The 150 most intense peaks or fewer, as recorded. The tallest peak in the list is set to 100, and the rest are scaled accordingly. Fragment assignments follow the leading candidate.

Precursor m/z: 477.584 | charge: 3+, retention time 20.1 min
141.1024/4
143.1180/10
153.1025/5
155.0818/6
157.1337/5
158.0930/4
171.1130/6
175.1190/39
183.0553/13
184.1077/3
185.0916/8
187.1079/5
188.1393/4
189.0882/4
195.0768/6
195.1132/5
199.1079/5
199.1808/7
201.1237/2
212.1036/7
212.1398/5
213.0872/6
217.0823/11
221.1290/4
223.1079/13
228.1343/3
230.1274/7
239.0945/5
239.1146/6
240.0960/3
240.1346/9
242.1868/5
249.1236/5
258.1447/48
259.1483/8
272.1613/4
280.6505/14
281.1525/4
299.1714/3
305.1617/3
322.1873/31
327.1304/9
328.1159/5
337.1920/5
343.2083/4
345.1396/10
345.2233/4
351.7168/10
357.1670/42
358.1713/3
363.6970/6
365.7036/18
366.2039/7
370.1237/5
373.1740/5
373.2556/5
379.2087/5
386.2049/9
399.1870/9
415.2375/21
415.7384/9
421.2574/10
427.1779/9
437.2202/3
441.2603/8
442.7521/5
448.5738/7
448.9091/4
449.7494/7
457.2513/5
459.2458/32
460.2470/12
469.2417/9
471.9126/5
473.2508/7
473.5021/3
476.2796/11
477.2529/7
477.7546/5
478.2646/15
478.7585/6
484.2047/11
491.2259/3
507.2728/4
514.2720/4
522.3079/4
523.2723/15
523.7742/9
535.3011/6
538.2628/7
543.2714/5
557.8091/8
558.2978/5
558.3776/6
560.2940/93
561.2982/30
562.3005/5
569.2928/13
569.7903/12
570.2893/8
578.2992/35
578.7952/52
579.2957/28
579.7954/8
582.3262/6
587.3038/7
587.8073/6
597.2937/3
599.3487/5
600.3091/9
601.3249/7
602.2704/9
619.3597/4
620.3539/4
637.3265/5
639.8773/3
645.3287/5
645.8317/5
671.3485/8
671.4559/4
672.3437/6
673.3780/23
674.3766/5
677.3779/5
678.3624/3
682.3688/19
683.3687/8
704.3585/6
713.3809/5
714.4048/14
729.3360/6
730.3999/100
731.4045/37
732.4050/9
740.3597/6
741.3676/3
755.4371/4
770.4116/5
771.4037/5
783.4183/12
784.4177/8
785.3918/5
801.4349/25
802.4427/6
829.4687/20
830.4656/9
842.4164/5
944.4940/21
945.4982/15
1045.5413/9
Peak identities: 175.1190 y1, 322.1873 y2, 459.2458 y3, 230.1274 y3 2+, 560.2940 y4, 280.6505 y4 2+, 673.3780 y5, 337.1920 y5 2+, 730.3999 y6, 365.7036 y6 2+, 829.4687 y7, 415.2375 y7 2+, 944.4940 y8, 1045.5413 y9, 523.2723 y9 2+, 587.3038 y10 2+, 258.1447 b2, 386.2049 b3, 158.0930 y1-NH3, 305.1617 y2-NH3, 543.2714 y4-NH3, 514.2720 y9-H2O 2+, 578.2992 y10-H2O 2+, 578.7952 y10-NH3 2+, 240.1346 b2-H2O, 185.0916 b3-NH3 2+, 469.2417 b4-H2O, 740.3597 b7-H2O, 471.9126 precursor-NH3 3+, 143.1180 GI-CO internal, 171.1130 GI internal, 189.0882 TD-CO internal, 217.0823 TD internal, 239.1146 TH internal, 272.1613 GIT internal, 327.1304 QTD-H2O internal, 345.1396 QTD internal, 373.1740 TDVG internal, 259.1483 b2 isotope, 281.1525 y4 2+ isotope, 366.2039 y6 2+ isotope, 415.7384 y7 2+ isotope, 460.2470 y3 isotope, 523.7742 y9 2+ isotope, 561.2982 y4 isotope, 562.3005 y4 2nd isotope, 579.2957 y10-NH3 2+ isotope, 579.7954 y10-NH3 2+ 2nd isotope, 587.8073 y10 2+ isotope, 674.3766 y5 isotope, 731.4045 y6 isotope, 732.4050 y6 2nd isotope, 741.3676 b7-H2O isotope, 830.4656 y7 isotope, 945.4982 y8 isotope
Ranking: {"(ac)-SKQTDVGITHFR": "99%"}
Molecular formula: C62H99N19O20; Explained intensity: 59%; Protein's organism: Homo sapiens; Order taken from the database: S1-K2

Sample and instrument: The sample originates from Homo sapiens. Precursors were fragmented using HCD.